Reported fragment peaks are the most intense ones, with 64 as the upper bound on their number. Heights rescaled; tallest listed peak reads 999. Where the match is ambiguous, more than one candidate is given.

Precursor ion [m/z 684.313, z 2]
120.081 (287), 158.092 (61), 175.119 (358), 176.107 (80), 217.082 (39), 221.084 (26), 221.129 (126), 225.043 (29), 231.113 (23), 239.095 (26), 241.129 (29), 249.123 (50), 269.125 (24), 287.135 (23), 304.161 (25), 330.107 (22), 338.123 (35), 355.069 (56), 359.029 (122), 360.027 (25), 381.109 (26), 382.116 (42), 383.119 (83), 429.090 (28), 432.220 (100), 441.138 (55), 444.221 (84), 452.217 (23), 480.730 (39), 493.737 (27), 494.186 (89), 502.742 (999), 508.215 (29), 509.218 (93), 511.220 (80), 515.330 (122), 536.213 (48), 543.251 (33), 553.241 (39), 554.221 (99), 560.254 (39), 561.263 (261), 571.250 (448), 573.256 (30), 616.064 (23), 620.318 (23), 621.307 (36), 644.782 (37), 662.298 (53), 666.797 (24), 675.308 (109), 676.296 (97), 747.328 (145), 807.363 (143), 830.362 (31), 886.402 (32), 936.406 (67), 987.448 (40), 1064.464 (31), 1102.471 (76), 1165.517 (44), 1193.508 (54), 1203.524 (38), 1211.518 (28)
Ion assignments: 175.119 = y1, 304.161 = y2, 432.220 = y3, 561.263 = y4, 676.296 = y5, 747.328 = y6, 452.217 = y7^2, 502.742 = y8^2, 560.254 = y9^2, 249.123 = b2, 807.363 = b7, 936.406 = b8, 1064.464 = b9, 1193.508 = b10, 158.092 = y1-NH3, 287.135 = y2-NH3, 543.251 = y4-H2O, 886.402 = y7-NH3, 987.448 = y8-NH3, 493.737 = y8-H2O^2, 1102.471 = y9-NH3, 1203.524 = y10-NH3, 231.113 = b2-H2O, 221.129 = a2, 1165.517 = a10, 675.308 = precursor-H2O^2, 217.082 = int(TD), 444.221 = int(DTRA), 120.081 = immonium F
Proposed sequence: FTDTRADEQER 0.99
Chemical formula: C55H86N18O23
Monoisotopic mass: 1366.6113 Da
Cleavages seen: 9 of 10
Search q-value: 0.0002
Protein match: Elongation factor 2 (PTSG_10759, F2UQA6)
Residues: 56-66
Measured neutral mass: 1366.611 Da
Order taken from the database: F1-T2

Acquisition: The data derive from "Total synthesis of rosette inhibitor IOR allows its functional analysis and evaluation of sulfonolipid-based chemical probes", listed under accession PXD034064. The digestion used trypsin.